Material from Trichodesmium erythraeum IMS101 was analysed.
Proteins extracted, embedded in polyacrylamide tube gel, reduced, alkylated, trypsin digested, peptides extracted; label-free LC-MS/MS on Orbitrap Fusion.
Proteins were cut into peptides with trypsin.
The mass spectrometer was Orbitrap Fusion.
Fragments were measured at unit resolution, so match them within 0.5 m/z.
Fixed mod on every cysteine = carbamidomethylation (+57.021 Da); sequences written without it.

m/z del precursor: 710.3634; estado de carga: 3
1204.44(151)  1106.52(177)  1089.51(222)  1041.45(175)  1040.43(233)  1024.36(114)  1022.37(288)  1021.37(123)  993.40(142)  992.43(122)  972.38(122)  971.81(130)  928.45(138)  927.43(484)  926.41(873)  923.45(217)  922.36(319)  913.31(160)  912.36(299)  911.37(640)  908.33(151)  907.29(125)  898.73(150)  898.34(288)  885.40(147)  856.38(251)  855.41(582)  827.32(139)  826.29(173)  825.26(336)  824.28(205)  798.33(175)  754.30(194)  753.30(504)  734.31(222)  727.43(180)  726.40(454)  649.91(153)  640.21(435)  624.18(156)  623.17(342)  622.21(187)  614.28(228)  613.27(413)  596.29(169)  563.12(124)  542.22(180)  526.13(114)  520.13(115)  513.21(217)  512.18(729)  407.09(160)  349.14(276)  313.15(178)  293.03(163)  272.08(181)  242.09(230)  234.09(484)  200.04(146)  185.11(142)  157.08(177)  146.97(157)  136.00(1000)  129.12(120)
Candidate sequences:
#1 KLTAQALEAYESALQYDSK (prob. 99%)
Chemical formula: C94H149N23O33 | Calculated mass: 2128.0688 Da | Mass error: -0.2 ppm | Explained intensity: 64% | Bond coverage: 15 of 18 | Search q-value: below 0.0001 | Protein's organism: Trichodesmium erythraeum | Order taken from the database: K1-L2, T3-Q5
Peak identities: 136.00 Y immonium; 146.97 y1; 234.09 y2; 242.09 b2; 349.14 y3; 512.18 y4; 513.21 y4 M+1; 542.22 b5; 596.29 b6-NH3; 613.27 b6; 622.21 y5-H2O; 623.17 y5-NH3; 624.18 y5-NH3 M+1; 640.21 y5; 726.40 b7; 727.43 b7 M+1; 753.30 y6; 754.30 y6 M+1; 824.28 y7; 855.41 b8; 856.38 b8 M+1; 911.37 y8; 912.36 y8 M+1; 926.41 b9; 927.43 b9 M+1; 1022.37 y9-H2O; 1040.43 y9; 1041.45 y9 M+1; 1089.51 b10